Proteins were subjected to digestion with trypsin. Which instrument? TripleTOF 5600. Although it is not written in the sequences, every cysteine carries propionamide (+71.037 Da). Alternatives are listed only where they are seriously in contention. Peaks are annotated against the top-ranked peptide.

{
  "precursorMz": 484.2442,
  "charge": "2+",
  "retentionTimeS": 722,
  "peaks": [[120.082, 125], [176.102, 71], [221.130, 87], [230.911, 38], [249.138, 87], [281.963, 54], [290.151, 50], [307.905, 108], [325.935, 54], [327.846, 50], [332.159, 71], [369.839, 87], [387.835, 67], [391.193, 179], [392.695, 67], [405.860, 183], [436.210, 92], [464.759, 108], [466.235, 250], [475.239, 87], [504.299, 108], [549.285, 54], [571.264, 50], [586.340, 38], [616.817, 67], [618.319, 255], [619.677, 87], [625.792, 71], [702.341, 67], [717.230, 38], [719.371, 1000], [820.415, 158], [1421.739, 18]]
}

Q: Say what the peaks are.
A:
mz,ion
391.193,y3
618.319,y5
719.371,y6
820.415,y7
702.341,y6-17
332.159,b3-18
221.130,a2
475.239,prec-18^2+
120.082,imm(F)

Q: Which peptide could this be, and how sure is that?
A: FTTNLTDR
Confidence in the match: almost certain